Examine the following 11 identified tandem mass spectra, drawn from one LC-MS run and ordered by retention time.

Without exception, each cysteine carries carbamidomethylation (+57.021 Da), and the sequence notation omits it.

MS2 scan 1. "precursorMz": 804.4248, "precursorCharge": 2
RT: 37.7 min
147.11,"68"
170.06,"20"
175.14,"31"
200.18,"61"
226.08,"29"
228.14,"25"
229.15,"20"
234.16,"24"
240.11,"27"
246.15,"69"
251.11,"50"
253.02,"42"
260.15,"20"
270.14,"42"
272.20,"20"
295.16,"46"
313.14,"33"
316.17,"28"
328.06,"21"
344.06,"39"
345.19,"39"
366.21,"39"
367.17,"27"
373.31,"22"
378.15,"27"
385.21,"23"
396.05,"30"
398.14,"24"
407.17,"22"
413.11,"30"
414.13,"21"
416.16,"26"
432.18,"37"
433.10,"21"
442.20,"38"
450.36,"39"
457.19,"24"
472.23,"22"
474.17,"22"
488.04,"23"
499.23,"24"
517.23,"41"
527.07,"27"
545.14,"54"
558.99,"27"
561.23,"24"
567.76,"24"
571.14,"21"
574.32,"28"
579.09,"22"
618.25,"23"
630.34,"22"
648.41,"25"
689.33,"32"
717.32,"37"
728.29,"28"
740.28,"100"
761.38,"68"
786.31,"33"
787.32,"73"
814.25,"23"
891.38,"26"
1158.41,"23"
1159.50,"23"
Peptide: AKLHDYYKDEVVK
Match confidence: almost certain, 99%
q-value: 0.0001; Order not fixed by the main ion series: A1-K2, D5-Y6, K8-D9
Peak annotations: 246.15 (y2), 147.11 (y1), 200.18 (b2), 295.16 (b3-H2O), 450.36 (b4), 345.19 (y3), 432.18 (b4-H2O), 717.32 (y6), 313.14 (b3), 728.29 (b6), 891.38 (b7), 228.14 (y2-H2O), 648.41 (y10^2), 457.19 (y4-NH3), 1158.41 (y9), 474.17 (y4)

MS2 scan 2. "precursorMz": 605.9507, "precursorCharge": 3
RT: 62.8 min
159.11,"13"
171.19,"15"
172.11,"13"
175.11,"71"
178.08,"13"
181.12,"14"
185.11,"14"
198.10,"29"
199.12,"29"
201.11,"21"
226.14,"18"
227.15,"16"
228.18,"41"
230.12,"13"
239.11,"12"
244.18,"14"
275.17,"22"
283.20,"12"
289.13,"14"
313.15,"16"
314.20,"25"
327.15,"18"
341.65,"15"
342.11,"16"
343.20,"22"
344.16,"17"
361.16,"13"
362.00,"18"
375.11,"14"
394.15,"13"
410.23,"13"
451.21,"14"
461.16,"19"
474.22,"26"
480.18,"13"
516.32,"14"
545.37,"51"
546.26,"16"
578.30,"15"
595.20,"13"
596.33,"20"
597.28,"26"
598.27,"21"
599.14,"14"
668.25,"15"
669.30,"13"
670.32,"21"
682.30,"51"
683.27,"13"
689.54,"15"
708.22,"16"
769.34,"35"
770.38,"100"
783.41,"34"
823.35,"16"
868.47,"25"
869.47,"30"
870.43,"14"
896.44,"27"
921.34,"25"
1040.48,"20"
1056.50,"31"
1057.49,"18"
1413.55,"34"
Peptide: GGCQGGDKCLTHALWR
Match confidence: almost certain, 99%
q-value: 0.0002; Order not fixed by the main ion series: G1-C3, G5-K8
Peak annotations: 175.11 (y1), 682.30 (y5), 545.37 (y4), 783.41 (y6), 1413.55 (y12), 1056.50 (y8), 896.44 (y7), 474.22 (y3), 275.17 (b3), 343.20 (y2-H2O), 461.16 (b9^2), 1057.49 (y8 iso1), 546.26 (y4 iso1), 341.65 (y5^2), 181.12 (y2^2), 375.11 (a4), 683.27 (y5 iso1), 159.11 (Imm-W), 361.16 (y2)

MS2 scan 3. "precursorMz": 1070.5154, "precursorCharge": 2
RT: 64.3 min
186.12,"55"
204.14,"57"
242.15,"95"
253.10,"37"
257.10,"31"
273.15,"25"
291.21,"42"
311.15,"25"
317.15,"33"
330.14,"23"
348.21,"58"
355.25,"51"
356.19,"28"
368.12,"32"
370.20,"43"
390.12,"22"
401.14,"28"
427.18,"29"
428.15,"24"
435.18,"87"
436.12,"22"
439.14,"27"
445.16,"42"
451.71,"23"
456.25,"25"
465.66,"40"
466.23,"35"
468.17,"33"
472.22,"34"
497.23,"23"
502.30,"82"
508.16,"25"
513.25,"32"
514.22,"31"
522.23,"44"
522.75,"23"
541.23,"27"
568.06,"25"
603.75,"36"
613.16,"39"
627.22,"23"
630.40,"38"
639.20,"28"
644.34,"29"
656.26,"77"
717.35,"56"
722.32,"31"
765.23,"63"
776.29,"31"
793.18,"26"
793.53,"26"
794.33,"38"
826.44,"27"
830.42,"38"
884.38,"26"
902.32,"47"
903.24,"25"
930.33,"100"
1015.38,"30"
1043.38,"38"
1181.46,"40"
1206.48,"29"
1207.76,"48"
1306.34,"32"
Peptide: STTNHDHHIYVLMGVSGSGK
Match confidence: almost certain, 99%
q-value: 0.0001; Order not fixed by the main ion series: S1-H5, V11-L12, M13-V15, G19-K20
Peak annotations: 930.33 (b8), 435.18 (y5), 656.26 (b6), 348.21 (y4), 204.14 (y2), 186.12 (y2-H2O), 291.21 (y3), 1043.38 (b9), 513.25 (a5), 776.29 (b7-NH3), 722.32 (y8), 1206.48 (b10), 639.20 (b6-NH3), 541.23 (b5), 793.18 (b7), 273.15 (y3-H2O or b3-NH3), 330.14 (y4-H2O), 436.12 (y5 iso1)

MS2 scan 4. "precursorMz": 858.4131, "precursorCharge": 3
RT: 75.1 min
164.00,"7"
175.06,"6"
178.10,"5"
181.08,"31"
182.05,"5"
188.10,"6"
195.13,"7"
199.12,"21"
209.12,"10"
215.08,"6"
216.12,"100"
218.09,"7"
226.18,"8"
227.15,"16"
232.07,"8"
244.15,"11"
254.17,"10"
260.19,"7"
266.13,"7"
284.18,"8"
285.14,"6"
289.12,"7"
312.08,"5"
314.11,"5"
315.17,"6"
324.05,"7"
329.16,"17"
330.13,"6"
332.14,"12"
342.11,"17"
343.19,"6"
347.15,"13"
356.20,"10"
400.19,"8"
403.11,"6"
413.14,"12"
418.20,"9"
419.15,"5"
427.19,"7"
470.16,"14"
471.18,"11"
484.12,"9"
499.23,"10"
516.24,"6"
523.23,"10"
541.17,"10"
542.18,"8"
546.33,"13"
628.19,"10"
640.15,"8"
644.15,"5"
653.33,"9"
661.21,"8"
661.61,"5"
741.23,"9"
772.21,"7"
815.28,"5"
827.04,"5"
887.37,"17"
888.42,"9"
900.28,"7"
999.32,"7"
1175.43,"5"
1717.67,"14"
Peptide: SQLACGNLAHGFAACQPEDKASLK
Match confidence: highly likely, 90%
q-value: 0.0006; Order not fixed by the main ion series: S1-Q2, A4-G6, N7-A14, C15-E18, L23-K24
Peak annotations: 216.12 (b2), 199.12 (b2-NH3), 887.37 (y8 or a9), 329.16 (b3), 546.33 (y5), 347.15 (y3), 418.20 (y4), 653.33 (y18^3), 661.21 (y6), 260.19 (y2), 188.10 (a2), 312.08 (b3-NH3), 1175.43 (y10)

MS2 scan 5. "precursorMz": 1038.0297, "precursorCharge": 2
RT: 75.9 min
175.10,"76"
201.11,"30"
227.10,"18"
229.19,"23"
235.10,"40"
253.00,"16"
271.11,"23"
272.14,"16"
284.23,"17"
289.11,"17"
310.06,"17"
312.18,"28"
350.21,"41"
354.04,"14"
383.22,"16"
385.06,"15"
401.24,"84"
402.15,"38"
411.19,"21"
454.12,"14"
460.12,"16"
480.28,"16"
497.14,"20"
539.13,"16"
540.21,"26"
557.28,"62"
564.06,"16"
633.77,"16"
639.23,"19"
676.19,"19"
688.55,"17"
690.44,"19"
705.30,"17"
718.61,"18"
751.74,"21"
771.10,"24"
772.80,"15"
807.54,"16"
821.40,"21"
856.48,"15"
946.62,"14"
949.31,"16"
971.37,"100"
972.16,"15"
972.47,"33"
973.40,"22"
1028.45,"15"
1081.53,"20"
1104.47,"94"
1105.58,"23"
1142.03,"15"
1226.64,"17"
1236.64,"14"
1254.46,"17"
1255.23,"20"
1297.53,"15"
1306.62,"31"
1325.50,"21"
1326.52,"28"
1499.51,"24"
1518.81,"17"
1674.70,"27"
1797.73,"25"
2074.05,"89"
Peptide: VERGDVISDGPEAPHDILR
Match confidence: almost certain, 99%
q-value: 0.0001; Order not fixed by the main ion series: V1-E2, G4-D5, V6-I7, P11-E12, P14-D16
Peak annotations: 971.37 (b9), 1104.47 (y10), 401.24 (y3), 175.10 (y1), 557.28 (b5), 1306.62 (y12), 201.11 (a2), 1674.70 (b16), 540.21 (b5-NH3), 1105.58 (y10 iso1), 229.19 (b2), 271.11 (y2-NH3), 821.40 (y7), 1325.50 (b13), 639.23 (b6-NH3), 1254.46 (b12), 1518.81 (y14), 539.13 (b5-H2O), 383.22 (y3-H2O), 385.06 (b3), 1028.45 (b10), 856.48 (b8)

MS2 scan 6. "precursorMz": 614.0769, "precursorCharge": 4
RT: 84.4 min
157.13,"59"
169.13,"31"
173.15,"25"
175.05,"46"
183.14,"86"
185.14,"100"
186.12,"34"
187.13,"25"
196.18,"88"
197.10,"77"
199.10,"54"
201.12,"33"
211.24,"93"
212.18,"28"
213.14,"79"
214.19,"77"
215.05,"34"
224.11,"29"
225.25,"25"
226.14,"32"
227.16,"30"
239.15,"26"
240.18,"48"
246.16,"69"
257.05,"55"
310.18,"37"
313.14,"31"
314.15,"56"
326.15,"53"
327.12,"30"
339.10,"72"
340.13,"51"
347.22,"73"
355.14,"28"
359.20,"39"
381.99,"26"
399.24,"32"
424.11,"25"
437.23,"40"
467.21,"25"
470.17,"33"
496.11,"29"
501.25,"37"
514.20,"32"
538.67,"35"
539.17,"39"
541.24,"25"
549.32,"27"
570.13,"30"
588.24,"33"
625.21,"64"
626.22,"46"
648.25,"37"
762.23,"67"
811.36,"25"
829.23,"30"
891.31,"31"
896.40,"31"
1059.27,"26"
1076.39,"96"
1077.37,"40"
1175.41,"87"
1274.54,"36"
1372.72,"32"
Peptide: SPEQQKVVDRLTPDADDTVLVK
Match confidence: highly likely, 90%
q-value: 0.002; Order not fixed by the main ion series: S1-P2, K6-V7, D9-V19, V21-K22
Peak annotations: 185.14 (b2), 246.16 (y2), 157.13 (a2), 314.15 (b3), 359.20 (y3), 399.24 (b7^2), 896.40 (b8), 570.13 (b5), 829.23 (y15^2), 541.24 (y5-H2O), 424.11 (b4-H2O)

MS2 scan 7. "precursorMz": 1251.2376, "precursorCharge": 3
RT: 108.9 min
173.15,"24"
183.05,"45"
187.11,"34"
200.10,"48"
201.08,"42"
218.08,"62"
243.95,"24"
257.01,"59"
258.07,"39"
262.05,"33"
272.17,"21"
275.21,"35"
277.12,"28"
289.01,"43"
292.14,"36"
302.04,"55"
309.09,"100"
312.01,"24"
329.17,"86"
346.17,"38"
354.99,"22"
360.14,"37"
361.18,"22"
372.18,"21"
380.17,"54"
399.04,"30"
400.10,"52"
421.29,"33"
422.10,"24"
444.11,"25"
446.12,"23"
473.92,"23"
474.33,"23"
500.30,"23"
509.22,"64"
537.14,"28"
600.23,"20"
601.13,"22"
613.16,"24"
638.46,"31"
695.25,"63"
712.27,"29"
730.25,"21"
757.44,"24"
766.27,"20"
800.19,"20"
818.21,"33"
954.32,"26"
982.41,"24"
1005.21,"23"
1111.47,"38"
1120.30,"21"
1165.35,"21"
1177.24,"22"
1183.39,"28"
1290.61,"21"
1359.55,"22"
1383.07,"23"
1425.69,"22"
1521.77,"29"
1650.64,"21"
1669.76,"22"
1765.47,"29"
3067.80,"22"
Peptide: EAGCAQLFNCPVTAIRHDDDGVTIETADGEYQAK
Match confidence: highly likely, 90%
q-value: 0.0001; Order not fixed by the main ion series: E1-Q6, F8-T23, T26-D28, A33-K34
Peak annotations: 309.09 (b6^2), 329.17 (y3-NH3), 509.22 (y4), 695.25 (y6), 218.08 (y2), 400.10 (b4-H2O), 200.10 (y2-H2O), 183.05 (b2-H2O), 1111.47 (y10), 346.17 (y3), 638.46 (y5), 712.27 (b7-H2O), 954.32 (b17-H2O^2), 613.16 (y11^2), 173.15 (a2), 982.41 (y9), 730.25 (b7), 600.23 (b6-NH3)

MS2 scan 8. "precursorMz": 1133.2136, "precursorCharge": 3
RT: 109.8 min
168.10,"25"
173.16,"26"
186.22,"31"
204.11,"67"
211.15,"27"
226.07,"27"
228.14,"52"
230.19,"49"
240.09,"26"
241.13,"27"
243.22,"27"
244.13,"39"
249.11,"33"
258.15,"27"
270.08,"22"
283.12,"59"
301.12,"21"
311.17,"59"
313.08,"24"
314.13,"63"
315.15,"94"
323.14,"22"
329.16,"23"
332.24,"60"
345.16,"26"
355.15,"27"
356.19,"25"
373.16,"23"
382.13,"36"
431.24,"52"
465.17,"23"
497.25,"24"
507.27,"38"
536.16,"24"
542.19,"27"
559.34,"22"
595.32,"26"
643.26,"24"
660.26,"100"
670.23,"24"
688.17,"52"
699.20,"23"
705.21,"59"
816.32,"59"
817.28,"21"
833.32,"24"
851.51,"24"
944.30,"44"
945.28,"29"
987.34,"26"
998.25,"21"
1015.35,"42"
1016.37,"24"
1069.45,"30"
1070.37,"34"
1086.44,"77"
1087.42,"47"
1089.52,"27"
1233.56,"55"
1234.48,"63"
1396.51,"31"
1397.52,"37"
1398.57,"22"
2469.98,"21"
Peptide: YGENSHQQAAFYIEENVKEASVATATQVQGK
Match confidence: highly likely, 90%
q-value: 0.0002; Order not fixed by the main ion series: Y1-H6, I13-A20, S21-A25, G30-K31
Peak annotations: 660.26 (y6), 315.15 (y3-NH3), 1086.44 (b10), 204.11 (y2), 314.13 (y3-H2O), 332.24 (y3), 816.32 (b7), 1233.56 (b11), 688.17 (b6), 431.24 (y4), 1087.42 (b10 iso1), 944.30 (b8), 1015.35 (b9), 186.22 (y2-H2O), 1396.51 (b12), 1069.45 (b10-NH3), 1089.52 (y11), 542.19 (y5-NH3), 987.34 (a9), 643.26 (y6-NH3), 670.23 (b6-H2O), 1016.37 (b9 iso1), 699.20 (b12^2), 559.34 (y5), 998.25 (b9-NH3), 817.28 (b7 iso1)

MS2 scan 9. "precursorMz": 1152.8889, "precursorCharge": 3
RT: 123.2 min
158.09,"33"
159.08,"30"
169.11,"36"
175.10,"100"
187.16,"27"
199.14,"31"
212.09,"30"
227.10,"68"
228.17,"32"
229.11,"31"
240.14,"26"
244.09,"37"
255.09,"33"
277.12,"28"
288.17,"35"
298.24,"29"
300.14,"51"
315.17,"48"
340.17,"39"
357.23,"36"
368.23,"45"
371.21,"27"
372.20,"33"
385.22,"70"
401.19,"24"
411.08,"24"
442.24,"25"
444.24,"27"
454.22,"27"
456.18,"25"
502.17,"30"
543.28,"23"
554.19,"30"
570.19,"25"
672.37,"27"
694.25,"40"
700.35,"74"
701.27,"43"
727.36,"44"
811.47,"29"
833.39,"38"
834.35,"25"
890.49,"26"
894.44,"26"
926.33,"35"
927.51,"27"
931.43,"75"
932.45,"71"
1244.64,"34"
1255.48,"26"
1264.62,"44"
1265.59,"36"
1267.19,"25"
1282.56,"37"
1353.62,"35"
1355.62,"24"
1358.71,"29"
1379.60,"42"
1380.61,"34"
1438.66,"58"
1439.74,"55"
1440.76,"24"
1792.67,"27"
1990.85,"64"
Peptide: LDRWEPELNEAIPNDERDTTMPAAMATTLR
Match confidence: almost certain, 99%
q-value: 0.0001; Order not fixed by the main ion series: L1-R3, W4-E5, P6-E7, L8-E10, P13-N14, E16-R17, T19-M21, P22-T28
Peak annotations: 175.10 (y1), 931.43 (y9), 700.35 (b5), 385.22 (b3), 1990.85 (y18), 1264.62 (y12), 701.27 (b5 iso1), 1379.60 (y13), 833.39 (y15^2), 1282.56 (b10), 1265.59 (y12 iso1), 357.23 (a3), 926.33 (b7), 288.17 (y2), 1353.62 (b11), 1380.61 (y13 iso1), 372.20 (y3-NH3), 554.19 (b4-NH3), 159.08 (Imm-W), 212.09 (b2-NH3), 277.12 (b4-H2O^2), 672.37 (a5), 371.21 (y3-H2O), 1792.67 (b15), 890.49 (y16^2), 543.28 (y5-H2O or a4)

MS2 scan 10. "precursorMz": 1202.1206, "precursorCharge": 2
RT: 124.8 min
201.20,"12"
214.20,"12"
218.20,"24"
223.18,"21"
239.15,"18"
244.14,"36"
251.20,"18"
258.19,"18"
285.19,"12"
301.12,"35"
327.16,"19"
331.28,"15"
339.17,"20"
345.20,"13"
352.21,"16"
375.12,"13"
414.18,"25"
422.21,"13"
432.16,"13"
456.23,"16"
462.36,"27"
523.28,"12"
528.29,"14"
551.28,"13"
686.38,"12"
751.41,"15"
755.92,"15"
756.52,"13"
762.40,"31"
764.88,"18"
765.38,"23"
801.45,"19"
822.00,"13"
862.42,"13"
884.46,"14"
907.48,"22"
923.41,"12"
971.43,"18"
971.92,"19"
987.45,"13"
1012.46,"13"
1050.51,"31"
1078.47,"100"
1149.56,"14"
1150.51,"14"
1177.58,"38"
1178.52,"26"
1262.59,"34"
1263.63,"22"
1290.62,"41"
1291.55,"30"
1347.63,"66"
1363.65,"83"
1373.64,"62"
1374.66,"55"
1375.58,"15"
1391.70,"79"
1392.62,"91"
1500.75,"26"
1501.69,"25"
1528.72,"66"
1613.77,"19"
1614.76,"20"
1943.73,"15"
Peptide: SGISFVDRSEVLTHIGNEMLAK
Match confidence: almost certain, 99%
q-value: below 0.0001; Order not fixed by the main ion series: S1-I3, F5-R8, S9-E10, G16-E18, A21-K22
Peak annotations: 1078.47 (b10), 1391.70 (b13), 1528.72 (b14), 1373.64 (b13-H2O), 1374.66 (b13-H2O iso1), 1290.62 (b12), 1177.58 (b11), 762.40 (y7), 1050.51 (a10), 1291.55 (b12 iso1), 462.36 (y4), 1500.75 (a14), 1178.52 (b11 iso1), 218.20 (y2), 327.16 (b4-H2O), 764.88 (b14^2), 258.19 (b3), 971.43 (b18^2), 331.28 (y3), 1149.56 (a11 or y21-H2O^2), 1012.46 (y9), 862.42 (b8), 345.20 (b4), 201.20 (y2-NH3)

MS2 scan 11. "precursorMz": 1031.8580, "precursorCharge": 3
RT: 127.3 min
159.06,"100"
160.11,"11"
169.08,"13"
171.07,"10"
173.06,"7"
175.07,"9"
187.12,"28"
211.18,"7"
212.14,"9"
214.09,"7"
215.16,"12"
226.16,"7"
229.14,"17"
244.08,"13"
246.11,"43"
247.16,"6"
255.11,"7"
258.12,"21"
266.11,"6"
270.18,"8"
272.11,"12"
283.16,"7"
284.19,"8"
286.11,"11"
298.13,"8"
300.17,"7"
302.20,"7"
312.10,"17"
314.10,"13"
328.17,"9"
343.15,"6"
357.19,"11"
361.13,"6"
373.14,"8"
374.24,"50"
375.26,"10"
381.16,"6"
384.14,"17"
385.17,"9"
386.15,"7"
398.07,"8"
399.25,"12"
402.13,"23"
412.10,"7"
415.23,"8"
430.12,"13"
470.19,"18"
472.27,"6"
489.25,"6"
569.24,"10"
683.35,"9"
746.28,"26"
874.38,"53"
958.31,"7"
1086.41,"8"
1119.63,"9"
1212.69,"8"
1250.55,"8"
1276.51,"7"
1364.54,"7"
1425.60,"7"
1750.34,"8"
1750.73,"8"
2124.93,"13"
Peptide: GDAWIDVVNPATEAVISRIPDGQAEDARK
Match confidence: highly likely, 90%
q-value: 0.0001; Order not fixed by the main ion series: G1-D2, D6-V8, N9-I19, P20-D21, G22-E25, A27-K29
Peak annotations: 159.06 (Imm-W), 874.38 (y8), 374.24 (y3), 402.13 (a4), 244.08 (b3), 430.12 (b4), 272.11 (b5^2), 357.19 (y3-NH3), 286.11 (y2-NH3), 375.26 (y3 iso1), 1119.63 (y21^2), 1086.41 (y10), 173.06 (b2), 226.16 (b3-H2O), 1276.51 (y24^2), 412.10 (b4-H2O), 489.25 (y4), 472.27 (y4-NH3)

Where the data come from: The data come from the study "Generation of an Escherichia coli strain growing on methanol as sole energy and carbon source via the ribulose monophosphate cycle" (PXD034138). Biological source: Escherichia coli. The study compares the proteome of an ancestral methanol-dependent Escherichia coli strain (BW25113 ΔfrmA ΔtpiA expressing mdh, hps and phi) grown on methanol plus pyruvate with that of an evolved synthetic methylotroph grown on methanol alone. Five biological replicate cultures per strain were harvested at mid-exponential phase and analysed by label-free proteomics. Sample details: material: cells. Digested with trypsin. Instrument used: Orbitrap Fusion Lumos. Fragment m/z values are accurate only to about 0.5.